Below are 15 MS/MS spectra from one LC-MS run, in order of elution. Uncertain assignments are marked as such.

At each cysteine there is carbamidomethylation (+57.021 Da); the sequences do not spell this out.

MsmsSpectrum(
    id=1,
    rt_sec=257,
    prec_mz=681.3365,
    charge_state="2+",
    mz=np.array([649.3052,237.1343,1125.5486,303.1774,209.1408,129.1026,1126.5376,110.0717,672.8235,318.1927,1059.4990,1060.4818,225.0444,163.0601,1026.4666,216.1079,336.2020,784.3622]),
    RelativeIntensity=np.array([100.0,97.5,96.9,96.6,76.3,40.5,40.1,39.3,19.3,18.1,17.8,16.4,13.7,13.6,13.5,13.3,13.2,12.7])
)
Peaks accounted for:
y2 +QR: 303.1774
y6: 784.3622
y8 +NQ: 1026.4666
y9 +V: 1125.5486
b2 +HV: 237.1343
b3 +V: 336.2020
b9: 1059.4990
b3-H2O: 318.1927
a2: 209.1408
parent-NH3^2: 672.8235
immonium H: 110.0717
Call: HVVNQQHTDQR (probable, 90%)
Modifications: none
Mass error: -0.9 ppm

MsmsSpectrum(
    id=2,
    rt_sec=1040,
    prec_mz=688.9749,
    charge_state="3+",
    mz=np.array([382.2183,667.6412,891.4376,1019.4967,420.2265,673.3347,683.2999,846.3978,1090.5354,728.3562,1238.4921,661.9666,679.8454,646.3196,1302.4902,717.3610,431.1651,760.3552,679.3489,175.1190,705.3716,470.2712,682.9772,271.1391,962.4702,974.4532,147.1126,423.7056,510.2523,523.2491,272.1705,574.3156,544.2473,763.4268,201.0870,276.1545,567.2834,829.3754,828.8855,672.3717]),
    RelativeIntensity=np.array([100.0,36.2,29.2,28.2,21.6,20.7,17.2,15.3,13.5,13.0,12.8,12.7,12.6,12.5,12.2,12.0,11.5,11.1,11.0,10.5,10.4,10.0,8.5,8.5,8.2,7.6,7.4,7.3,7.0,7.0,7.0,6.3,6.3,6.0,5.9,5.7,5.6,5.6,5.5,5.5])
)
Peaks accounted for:
y1 +R: 175.1190
y4 +PPT: 470.2712
y6 +HR: 763.4268
y6^2: 382.2183
y12^2: 760.3552
y13^2 +H: 828.8855
b10: 1302.4902
y12-CH4SO^2: 728.3562
b10-CH4SO: 1238.4921
parent-CH4SO^3: 667.6412
parent-H2O^3: 682.9772
parent-NH3^3: 683.2999
Call: CTFHHDM[Oxidation]ELDHRPPTR (probable, 90%)
Modifications: oxidation on M7
Mass error: -1.2 ppm
Taxon: Nasonia vitripennis

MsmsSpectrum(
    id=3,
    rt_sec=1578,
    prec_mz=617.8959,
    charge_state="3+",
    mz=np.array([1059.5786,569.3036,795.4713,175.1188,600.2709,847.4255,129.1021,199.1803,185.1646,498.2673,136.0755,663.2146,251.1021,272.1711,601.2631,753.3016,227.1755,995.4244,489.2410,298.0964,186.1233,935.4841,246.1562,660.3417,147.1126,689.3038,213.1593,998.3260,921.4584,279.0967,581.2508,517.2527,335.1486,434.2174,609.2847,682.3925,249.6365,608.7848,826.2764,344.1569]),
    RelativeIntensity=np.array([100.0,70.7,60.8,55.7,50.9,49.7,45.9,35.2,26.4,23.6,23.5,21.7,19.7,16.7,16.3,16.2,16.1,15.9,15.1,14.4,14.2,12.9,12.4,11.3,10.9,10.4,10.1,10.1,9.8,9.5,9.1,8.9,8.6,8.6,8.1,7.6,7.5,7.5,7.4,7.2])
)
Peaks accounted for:
y1 +R: 175.1188
y2 +C: 335.1486
y3 +V: 434.2174
y4 +M[Oxidation]: 581.2508
y6 +GD: 753.3016
b2 +CH: 298.0964
b5 +SYD: 663.2146
b6 +Y: 826.2764
b8 +GD: 998.3260
y4-CH4SO: 517.2527
y6-CH4SO: 689.3038
immonium Y: 136.0755
Call: CHSYDYGDTGDM[Oxidation]VCR (confident, 99%)
Modifications: oxidation on M12
Mass error: +0.0 ppm
Taxon: Nasonia vitripennis

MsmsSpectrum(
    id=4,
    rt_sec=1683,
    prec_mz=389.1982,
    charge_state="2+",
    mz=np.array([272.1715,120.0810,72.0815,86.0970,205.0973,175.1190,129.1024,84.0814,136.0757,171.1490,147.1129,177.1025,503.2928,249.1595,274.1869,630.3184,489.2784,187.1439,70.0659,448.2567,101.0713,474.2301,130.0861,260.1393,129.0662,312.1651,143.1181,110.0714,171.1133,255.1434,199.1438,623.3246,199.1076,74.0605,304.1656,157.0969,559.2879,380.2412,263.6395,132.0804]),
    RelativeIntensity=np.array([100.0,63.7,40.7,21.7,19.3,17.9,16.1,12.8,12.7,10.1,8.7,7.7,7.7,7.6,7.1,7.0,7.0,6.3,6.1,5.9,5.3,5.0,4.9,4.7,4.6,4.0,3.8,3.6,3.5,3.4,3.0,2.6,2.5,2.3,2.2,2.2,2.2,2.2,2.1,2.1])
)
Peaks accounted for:
y1 +R: 175.1190
y2 +P: 272.1715
y4 +SD: 474.2301
y6 +GV: 630.3184
b2 +FG: 205.0973
b3 +V: 304.1656
y2-NH3: 255.1434
a2: 177.1025
int. GV-CO: 129.1024
int. GV: 157.0969
immonium P: 70.0659
immonium V: 72.0815
immonium F: 120.0810
Call: FGVSDPR (confident, 99%)
Modifications: none
Mass error: +0.2 ppm
Taxon: Nasonia vitripennis

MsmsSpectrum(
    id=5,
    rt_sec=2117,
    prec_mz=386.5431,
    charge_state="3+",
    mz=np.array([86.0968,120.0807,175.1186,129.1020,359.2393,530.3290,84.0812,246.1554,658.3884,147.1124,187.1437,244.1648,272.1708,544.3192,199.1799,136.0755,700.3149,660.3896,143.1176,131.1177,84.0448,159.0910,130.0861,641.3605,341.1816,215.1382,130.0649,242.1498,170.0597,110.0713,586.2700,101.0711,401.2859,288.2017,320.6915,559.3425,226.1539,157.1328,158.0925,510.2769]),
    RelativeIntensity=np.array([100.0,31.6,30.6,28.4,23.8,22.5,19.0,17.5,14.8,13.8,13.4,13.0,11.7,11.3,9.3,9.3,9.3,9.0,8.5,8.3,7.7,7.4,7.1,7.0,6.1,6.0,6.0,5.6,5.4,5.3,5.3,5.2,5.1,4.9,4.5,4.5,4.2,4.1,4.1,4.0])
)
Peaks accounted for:
y1 +R: 175.1186
y2 +A: 246.1554
y3 +I: 359.2393
b4: 586.2700
b5 +N: 700.3149
y1-NH3: 158.0925
a1: 101.0711
immonium Q-NH3: 84.0448
immonium L/I: 86.0968
immonium W: 159.0910
Call: QRWDNVIAR (confident, 99%)
Modifications: none
Mass error: -2.3 ppm
Taxon: Nasonia vitripennis

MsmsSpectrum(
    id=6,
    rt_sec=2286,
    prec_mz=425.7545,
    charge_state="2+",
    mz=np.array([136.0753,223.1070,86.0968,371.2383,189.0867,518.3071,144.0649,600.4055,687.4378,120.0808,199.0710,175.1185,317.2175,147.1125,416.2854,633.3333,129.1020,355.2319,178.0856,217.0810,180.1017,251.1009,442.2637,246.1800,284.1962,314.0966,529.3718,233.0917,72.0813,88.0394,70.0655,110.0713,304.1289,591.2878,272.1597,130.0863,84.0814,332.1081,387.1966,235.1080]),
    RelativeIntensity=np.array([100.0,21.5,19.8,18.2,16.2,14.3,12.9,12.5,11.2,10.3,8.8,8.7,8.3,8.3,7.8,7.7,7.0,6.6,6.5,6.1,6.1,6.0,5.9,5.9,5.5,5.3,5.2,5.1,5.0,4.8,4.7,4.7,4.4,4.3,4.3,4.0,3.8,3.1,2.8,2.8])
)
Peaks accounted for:
y1 +K: 147.1125
y2 +V: 246.1800
y3 +A: 317.2175
y4 +V: 416.2854
y5 +L: 529.3718
y6 +A: 600.4055
y7 +S: 687.4378
b2 +YS: 251.1009
y1-H2O: 129.1020
y1-NH3: 130.0863
b2-H2O: 233.0917
b3-H2O: 304.1289
a2: 223.1070
int. SAL: 272.1597
int. ALV: 284.1962
int. ALVA: 355.2319
immonium V: 72.0813
immonium K-NH3: 84.0814
immonium L/I: 86.0968
immonium Y: 136.0753
Call: YSALVAVK (confident, 99%)
Modifications: none
Mass error: -1.8 ppm
Taxon: Nasonia vitripennis
Another precursor seems to contribute: DTDFPVR, 2+, precursor 425.21. Ions: y1 175.1185, b2 217.0810, b3 332.1081, y3 371.2383, y4 518.3071, y5 633.3333

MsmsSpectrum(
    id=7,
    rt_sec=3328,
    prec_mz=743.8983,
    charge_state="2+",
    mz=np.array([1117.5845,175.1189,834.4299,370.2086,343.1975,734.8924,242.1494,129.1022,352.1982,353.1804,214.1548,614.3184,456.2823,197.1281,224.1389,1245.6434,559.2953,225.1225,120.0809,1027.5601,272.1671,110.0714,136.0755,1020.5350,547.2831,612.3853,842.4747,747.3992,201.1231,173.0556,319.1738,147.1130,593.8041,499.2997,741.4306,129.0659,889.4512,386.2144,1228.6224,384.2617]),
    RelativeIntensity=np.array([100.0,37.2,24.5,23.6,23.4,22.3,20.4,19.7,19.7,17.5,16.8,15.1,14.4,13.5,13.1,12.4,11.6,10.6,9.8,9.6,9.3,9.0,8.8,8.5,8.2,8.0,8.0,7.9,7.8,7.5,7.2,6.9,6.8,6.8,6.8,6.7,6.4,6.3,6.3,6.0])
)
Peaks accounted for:
y1 +R: 175.1189
y3 +GS: 319.1738
y5 +VE: 547.2831
y7 +SI: 747.3992
y8 +S: 834.4299
y10 +SV: 1020.5350
y11 +P: 1117.5845
y11^2: 559.2953
y12 +Q: 1245.6434
b2 +QL: 242.1494
b3 +Q: 370.2086
y12-NH3: 1228.6224
y12-H2O^2: 614.3184
b2-H2O: 224.1389
b2-NH3: 225.1225
b3-H2O: 352.1982
b3-NH3: 353.1804
a2: 214.1548
parent-H2O^2: 734.8924
int. SI: 201.1231
Call: QLQPSVSSIVEGSR (confident, 99%)
Modifications: none
Mass error: +2.2 ppm
Taxon: Nasonia vitripennis
Another precursor seems to contribute: GDQCDGCGHLVNATELINPR, 3+, precursor 742.67. Ions: b2 173.0556, y3 386.2144, y4 499.2997, y5 612.3853, y6 741.4306, y7 842.4747

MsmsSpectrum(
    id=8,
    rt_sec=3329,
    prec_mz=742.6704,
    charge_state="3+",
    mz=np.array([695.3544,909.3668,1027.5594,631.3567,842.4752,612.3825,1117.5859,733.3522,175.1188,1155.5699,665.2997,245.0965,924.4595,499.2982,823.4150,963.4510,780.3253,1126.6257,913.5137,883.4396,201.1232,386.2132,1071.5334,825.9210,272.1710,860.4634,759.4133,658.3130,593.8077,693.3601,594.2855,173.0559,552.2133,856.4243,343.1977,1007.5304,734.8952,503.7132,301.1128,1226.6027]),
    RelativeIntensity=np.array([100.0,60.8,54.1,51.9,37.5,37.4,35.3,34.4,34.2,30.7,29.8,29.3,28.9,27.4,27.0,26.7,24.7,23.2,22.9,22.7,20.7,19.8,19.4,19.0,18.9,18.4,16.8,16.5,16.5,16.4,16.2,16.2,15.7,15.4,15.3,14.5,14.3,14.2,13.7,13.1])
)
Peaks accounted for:
y1 +R: 175.1188
y2 +P: 272.1710
y3 +N: 386.2132
y4 +I: 499.2982
y5 +L: 612.3825
y7 +TE: 842.4752
y8 +A: 913.5137
y9 +N: 1027.5594
y10 +V: 1126.6257
y15^2: 825.9210
y16^2 +D: 883.4396
y17^2 +C: 963.4510
b2 +GD: 173.0559
b3 +Q: 301.1128
Call: GDQCDGCGHLVNATELINPR (confident, 99%)
Modifications: only the fixed ones
Mass error: -2.7 ppm
Taxon: Nasonia vitripennis
Another precursor seems to contribute: NGHNEIDEPM[Oxidation]FTQPLM[Oxidation]YR, 3+, precursor 742.00. Ions: b5 552.2133, b6 665.2997, y5 695.3544, b7 780.3253, y6 823.4150, b8 909.3668, y7 924.4595, y8 1071.5334

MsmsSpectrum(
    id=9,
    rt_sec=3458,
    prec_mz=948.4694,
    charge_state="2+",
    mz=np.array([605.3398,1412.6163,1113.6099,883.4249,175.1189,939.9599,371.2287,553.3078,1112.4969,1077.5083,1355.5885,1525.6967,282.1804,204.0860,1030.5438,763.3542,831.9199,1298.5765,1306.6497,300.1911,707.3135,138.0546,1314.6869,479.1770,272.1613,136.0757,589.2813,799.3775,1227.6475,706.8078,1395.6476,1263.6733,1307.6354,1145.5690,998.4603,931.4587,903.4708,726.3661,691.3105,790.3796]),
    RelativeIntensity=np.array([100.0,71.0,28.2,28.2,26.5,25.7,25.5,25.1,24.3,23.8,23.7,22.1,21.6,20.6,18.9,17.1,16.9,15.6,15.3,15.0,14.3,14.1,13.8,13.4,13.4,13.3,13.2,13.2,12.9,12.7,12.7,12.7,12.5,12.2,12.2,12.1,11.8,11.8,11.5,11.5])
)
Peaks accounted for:
y1 +R: 175.1189
y4 +KYS: 553.3078
y8: 883.4249
y9 +D: 998.4603
y10 +N: 1112.4969
y11 +W: 1298.5765
y12 +G: 1355.5885
y13 +G: 1412.6163
y13^2: 706.8078
y14 +L: 1525.6967
y14^2: 763.3542
b3 +VSL: 300.1911
b4 +A: 371.2287
b3-H2O: 282.1804
parent-NH3^2: 939.9599
int. SLA: 272.1613
immonium Y: 136.0757
y13^2+i: 707.3135
Call: VSLALGGWNDSAGDKYSR (confident, 99%)
Modifications: none
Mass error: +3.6 ppm
Taxon: Nasonia vitripennis
Another precursor seems to contribute: FSPNHSNPIIVSAGWDR, 2+, precursor 948.97. Ions: y6 691.3105, y7 790.3796, y8 903.4708, y10 1113.6099, y11 1227.6475

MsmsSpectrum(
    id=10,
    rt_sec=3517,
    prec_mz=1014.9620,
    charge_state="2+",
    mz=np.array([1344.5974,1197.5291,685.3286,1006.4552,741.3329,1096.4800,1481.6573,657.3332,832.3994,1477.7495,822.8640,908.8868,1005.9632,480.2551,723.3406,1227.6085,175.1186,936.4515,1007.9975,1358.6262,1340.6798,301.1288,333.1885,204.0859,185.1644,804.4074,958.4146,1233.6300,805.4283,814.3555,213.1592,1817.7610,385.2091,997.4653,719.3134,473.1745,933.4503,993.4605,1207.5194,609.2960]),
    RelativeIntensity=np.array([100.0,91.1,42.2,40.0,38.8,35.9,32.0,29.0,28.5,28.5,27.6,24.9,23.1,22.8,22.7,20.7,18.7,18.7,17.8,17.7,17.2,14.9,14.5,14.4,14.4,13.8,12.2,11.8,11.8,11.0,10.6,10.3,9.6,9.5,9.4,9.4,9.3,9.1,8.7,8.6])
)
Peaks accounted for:
y1 +R: 175.1186
y3 +AS: 333.1885
y4 +F: 480.2551
y5 +E: 609.2960
y6 +N: 723.3406
y8 +NV: 936.4515
y9 +C: 1096.4800
y10 +T: 1197.5291
y11 +F: 1344.5974
y12 +H: 1481.6573
y12^2: 741.3329
y13^2 +Y: 822.8640
y15^2 +GD: 908.8868
y16^2 +V: 958.4146
b2 +IV: 213.1592
b4 +GD: 385.2091
b6 +YH: 685.3286
b7 +F: 832.3994
b8 +T: 933.4503
b10 +CN: 1207.5194
y13-NH3^2: 814.3555
a2: 185.1644
a6: 657.3332
a7: 804.4074
parent-H2O^2: 1005.9632
parent-NH3^2: 1006.4552
int. YH: 301.1288
int. GDYH: 473.1745
Call: IVGDYHFTCNVNEFASR (confident, 99%)
Modifications: only the fixed ones
Mass error: -3.2 ppm
Taxon: Nasonia vitripennis

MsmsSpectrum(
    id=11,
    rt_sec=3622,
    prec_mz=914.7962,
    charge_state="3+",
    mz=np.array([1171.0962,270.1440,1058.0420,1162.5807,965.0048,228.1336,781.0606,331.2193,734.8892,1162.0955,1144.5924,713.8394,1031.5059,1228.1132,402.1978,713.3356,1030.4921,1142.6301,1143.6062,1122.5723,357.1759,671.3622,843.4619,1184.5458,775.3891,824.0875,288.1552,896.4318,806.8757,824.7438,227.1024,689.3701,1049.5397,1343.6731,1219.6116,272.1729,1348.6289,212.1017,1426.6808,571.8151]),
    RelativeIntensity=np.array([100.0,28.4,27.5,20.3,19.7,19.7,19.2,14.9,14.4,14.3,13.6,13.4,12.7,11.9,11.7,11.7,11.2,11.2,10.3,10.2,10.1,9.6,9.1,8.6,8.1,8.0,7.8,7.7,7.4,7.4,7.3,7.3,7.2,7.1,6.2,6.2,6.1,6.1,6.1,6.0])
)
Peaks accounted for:
y2 +RR: 331.2193
y5 +DKD: 689.3701
y9: 1142.6301
y9^2: 571.8151
y14^2: 843.4619
y16^2 +NE: 965.0048
y17^2 +W: 1058.0420
y18^2 +E: 1122.5723
y19^2 +P: 1171.0962
y20^2 +N: 1228.1132
b3 +SSL: 288.1552
b4 +N: 402.1978
y5-H2O: 671.3622
y17-NH3^2: 1049.5397
y19-H2O^2: 1162.0955
y19-NH3^2: 1162.5807
y20-NH3^2: 1219.6116
b3-H2O: 270.1440
int. NP: 212.1017
int. PE: 227.1024
int. LN: 228.1336
Call: SSLNPEWNETITIDLKPDDKDRR (probable, 90%)
Modifications: none
Mass error: +1.7 ppm
Taxon: Nasonia vitripennis

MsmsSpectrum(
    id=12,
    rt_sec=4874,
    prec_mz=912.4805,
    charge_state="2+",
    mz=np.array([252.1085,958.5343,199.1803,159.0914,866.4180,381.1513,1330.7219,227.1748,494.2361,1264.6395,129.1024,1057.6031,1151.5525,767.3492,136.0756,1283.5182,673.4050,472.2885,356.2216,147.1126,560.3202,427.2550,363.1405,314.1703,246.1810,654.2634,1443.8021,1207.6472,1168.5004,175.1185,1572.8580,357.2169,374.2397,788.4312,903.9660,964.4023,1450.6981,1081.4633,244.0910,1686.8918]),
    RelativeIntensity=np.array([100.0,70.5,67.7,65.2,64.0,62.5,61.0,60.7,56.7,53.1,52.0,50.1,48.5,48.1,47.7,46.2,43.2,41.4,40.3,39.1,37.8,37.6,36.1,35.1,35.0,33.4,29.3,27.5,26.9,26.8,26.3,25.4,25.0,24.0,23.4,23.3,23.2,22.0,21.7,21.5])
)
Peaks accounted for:
y1 +K: 147.1126
y2 +V: 246.1810
y3 +Q: 374.2397
y4 +W: 560.3202
y5 +L: 673.4050
y6 +D: 788.4312
y8 +GL: 958.5343
y9 +V: 1057.6031
y11 +CI: 1330.7219
y12 +I: 1443.8021
y13 +E: 1572.8580
y14 +N: 1686.8918
b2 +HN: 252.1085
b3 +E: 381.1513
b4 +I: 494.2361
b5 +C: 654.2634
b6 +I: 767.3492
b7 +V: 866.4180
b10 +GLD: 1151.5525
b11 +L: 1264.6395
y1-H2O: 129.1024
y3-NH3: 357.2169
b3-H2O: 363.1405
parent-NH3^2: 903.9660
int. NE: 244.0910
immonium W: 159.0914
Call: HNEICIVGLDLWQVK (confident, 99%)
Modifications: only the fixed ones
Mass error: +3.5 ppm
Another precursor seems to contribute: ILEAIDSGYFYDTMGK, 2+, precursor 911.93. Ions: b2 227.1748, b4 427.2550, y9 1081.4633, y10 1168.5004, y11 1283.5182

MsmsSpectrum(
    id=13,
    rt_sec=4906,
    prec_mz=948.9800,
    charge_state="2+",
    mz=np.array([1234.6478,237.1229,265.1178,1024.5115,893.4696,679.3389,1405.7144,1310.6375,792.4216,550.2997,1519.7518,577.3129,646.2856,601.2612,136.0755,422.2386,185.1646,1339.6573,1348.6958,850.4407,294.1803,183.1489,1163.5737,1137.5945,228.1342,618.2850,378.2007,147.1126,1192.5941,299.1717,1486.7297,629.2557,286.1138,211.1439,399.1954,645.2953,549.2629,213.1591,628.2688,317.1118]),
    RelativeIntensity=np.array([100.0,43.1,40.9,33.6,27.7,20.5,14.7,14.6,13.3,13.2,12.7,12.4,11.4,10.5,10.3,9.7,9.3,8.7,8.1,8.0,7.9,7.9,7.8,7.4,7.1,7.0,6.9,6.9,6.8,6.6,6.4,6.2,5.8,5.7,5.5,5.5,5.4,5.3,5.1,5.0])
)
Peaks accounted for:
y1 +K: 147.1126
y2 +F: 294.1803
y4 +GA: 422.2386
y5 +Q: 550.2997
y6 +E: 679.3389
y7 +I: 792.4216
y8 +T: 893.4696
y9 +M: 1024.5115
y10 +I: 1137.5945
y11 +P: 1234.6478
y12 +N: 1348.6958
y13 +G: 1405.7144
y14 +N: 1519.7518
b2 +TY: 265.1178
b3 +L: 378.2007
b5 +NG: 549.2629
b6-H2O: 645.2953
b6-NH3: 646.2856
a2: 237.1229
int. PI-CO: 183.1489
int. PI: 211.1439
int. LN: 228.1342
int. NGN: 286.1138
int. LNGN: 399.1954
immonium Y: 136.0755
Call: TYLNGNPIMTIEQGAFK (confident, 99%)
Modifications: none
Mass error: +0.2 ppm

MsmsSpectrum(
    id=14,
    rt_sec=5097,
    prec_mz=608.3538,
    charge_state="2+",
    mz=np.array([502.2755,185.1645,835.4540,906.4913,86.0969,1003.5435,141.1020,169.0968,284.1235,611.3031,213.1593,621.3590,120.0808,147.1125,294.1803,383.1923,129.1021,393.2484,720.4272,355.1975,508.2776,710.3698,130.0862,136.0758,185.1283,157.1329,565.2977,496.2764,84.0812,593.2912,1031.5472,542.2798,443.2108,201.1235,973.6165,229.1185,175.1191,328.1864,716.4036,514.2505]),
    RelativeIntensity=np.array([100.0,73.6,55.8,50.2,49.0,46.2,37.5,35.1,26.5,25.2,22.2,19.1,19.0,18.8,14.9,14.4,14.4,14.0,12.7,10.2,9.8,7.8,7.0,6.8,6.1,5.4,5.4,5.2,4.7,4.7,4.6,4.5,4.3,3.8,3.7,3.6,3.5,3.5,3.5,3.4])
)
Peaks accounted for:
y1 +K: 147.1125
y2 +F: 294.1803
y3 +V: 393.2484
y4 +D: 508.2776
y5 +L: 621.3590
y6 +V: 720.4272
y7 +D: 835.4540
y8 +A: 906.4913
y9 +P: 1003.5435
y9^2: 502.2755
b2 +LV: 213.1593
b5 +PAD: 496.2764
y1-H2O: 129.1021
y1-NH3: 130.0862
a2: 185.1645
int. PA-CO: 141.1020
int. PA: 169.0968
int. LD-CO: 201.1235
int. LD: 229.1185
int. PAD: 284.1235
int. DVL: 328.1864
int. VPAD: 383.1923
int. DVLD: 443.2108
int. PADVLD: 611.3031
immonium K-NH3: 84.0812
immonium L/I: 86.0969
immonium F: 120.0808
Call: LVPADVLDVFK (confident, 99%)
Modifications: none
Mass error: +1.6 ppm
Taxon: Nasonia vitripennis

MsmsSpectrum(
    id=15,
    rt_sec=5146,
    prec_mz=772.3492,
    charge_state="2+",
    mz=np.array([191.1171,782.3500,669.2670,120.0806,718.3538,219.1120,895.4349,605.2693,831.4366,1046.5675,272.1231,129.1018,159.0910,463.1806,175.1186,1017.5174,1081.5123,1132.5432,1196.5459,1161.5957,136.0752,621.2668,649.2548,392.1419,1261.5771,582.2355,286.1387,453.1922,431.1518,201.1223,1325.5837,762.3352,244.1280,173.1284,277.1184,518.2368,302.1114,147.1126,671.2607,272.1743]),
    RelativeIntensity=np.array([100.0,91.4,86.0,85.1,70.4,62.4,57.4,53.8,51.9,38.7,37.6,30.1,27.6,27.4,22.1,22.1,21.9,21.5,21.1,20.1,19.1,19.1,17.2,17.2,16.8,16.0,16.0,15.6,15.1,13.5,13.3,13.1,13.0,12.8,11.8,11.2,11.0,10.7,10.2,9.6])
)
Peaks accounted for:
y1 +R: 175.1186
y3 +MM[Oxidation]: 453.1922
y4 +E: 582.2355
y5 +S: 669.2670
y6 +L: 782.3500
y7 +L: 895.4349
y8 +W: 1081.5123
y9 +D: 1196.5459
y10 +E: 1325.5837
b2 +AF: 219.1120
b4 +ED: 463.1806
b5 +W: 649.2548
y4-CH4SO: 518.2368
y5-CH4SO: 605.2693
y6-CH4SO: 718.3538
y7-CH4SO: 831.4366
y8-CH4SO: 1017.5174
y9-CH4SO: 1132.5432
y10-CH4SO: 1261.5771
a2: 191.1171
a5: 621.2668
int. LS-CO: 173.1284
int. LS: 201.1223
int. FE: 277.1184
int. DW: 302.1114
int. FED: 392.1419
int. EDW: 431.1518
immonium F: 120.0806
immonium W: 159.0910
Call: AFEDWLLSEMM[Oxidation]R (possible, 55%); alternatively AFEDWLLSEM[Oxidation]MR (possible, 40%)

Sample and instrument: The sample comes from Nasonia vitripennis. Protease used: trypsin. Mass spectrometer used: Q Exactive HF.